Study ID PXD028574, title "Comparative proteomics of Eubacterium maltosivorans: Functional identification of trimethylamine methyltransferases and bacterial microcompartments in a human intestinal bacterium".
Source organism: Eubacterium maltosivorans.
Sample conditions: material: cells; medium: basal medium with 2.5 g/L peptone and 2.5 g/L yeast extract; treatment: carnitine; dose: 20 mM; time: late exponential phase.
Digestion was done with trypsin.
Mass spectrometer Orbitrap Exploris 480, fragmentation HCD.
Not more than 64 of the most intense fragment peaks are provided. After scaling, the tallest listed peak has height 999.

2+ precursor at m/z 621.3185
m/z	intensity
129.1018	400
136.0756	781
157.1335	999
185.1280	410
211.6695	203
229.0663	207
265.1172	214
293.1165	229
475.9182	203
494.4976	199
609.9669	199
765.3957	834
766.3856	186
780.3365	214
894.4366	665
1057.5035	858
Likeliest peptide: AIYESMLC[Propionamide]IK [long shot]
Peak annotations:
129.10 → y1-H2O
136.08 → imm(Y)
157.13 → a2
185.13 → b2
765.40 → y6
894.44 → y7
1057.50 → y8